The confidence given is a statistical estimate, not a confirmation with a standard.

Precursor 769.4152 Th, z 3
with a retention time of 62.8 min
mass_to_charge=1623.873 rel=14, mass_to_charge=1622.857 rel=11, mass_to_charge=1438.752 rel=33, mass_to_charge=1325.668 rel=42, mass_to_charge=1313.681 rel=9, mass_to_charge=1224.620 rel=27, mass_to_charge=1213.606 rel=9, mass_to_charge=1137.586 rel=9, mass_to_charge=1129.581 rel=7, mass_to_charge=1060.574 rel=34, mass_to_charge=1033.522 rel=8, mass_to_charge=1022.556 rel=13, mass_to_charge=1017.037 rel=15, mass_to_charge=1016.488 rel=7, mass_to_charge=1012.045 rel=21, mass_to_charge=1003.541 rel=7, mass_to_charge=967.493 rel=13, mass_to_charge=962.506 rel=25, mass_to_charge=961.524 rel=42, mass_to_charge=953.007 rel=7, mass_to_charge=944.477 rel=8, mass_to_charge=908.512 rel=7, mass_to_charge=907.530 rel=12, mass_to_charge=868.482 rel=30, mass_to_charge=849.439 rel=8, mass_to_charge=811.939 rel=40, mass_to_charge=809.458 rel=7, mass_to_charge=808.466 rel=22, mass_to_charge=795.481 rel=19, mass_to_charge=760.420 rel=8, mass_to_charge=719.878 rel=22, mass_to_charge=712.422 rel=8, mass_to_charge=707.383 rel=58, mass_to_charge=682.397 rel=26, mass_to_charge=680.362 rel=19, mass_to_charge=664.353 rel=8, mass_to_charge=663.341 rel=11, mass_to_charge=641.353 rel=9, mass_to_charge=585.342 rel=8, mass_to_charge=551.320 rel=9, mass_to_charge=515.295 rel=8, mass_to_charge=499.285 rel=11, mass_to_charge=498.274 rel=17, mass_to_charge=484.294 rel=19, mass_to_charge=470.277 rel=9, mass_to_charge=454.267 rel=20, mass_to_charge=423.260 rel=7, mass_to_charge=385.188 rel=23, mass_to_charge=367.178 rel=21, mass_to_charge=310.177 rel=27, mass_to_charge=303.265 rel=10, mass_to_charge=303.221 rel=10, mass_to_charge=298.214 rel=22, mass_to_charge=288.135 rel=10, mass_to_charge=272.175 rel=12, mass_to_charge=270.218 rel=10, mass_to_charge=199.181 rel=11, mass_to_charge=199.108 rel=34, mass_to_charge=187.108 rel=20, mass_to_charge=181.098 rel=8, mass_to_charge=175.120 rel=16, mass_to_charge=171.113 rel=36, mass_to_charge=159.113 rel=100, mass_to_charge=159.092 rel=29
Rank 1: SVPTWLK(+56.03)LTSDDVKEQIYK (prob. 0.90)
Elemental formula: C106H168N24O33; Calculated monoisotopic mass: 2305.2206 Da; Error: +1.4 ppm; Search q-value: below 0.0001; From protein: Small ribosomal subunit protein uS15 (RPS13, P62277); Position in protein: 21-39; Neutral mass: 2305.224 Da; Order taken from the database: S1-V2, W5-L6, Y18-K19
Annotated peaks: 159.113 (a(2)) | 707.383 (y(17)+++) | 1325.668 (y(11)) | 961.524 (y(15)++) | 811.939 (y(13)++) | 171.113 (internal PT-CO) | 1060.574 (y(17)++) | 199.108 (internal PT) | 1438.752 (y(12)) | 159.092 (imm. W) | 310.177 (y(2)) | 1224.620 (y(10)) | 682.397 (internal PTWLK(+56.03)) | 385.188 (internal PTW) | 719.878 (y(12)++) | 298.214 (internal LK(+56.03)) | 808.466 (y(6)) | 367.178 (internal PTW-H2O) | 1012.045 (y(16)++) | 187.108 (b(2)) | 454.267 (y(7)++) | 680.362 (y(5)) | 795.481 (internal PTWLK(+56.03)L) | 484.294 (internal WLK(+56.03)) | 498.274 (internal PTWL) | 1623.873 (y(13) M+1) | 1022.556 (y(8)) | 907.530 (y(7)) | 663.341 (y(11)++) | 1622.857 (y(13)) | 270.218 (internal LK(+56.03)-CO) | 288.135 (internal TW) | 1137.586 (y(9)) | 551.320 (y(4)) | 181.098 (internal PT-H2O) | 585.342 (b(10)++) | 423.260 (y(3)) | 1003.541 (y(16)-NH3++) | 953.007 (y(15)-NH3++)

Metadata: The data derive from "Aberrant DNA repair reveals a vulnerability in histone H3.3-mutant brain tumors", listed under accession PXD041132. Source organism: Homo sapiens. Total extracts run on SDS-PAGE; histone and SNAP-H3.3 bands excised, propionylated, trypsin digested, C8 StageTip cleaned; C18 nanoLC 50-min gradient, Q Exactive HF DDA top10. Experimental condition: strain: U2OS; material: cells (histone gel bands from total extract). Enzyme used for proteolysis: trypsin. Fragmentation was carried out by HCD, with Q Exactive HF as the instrument.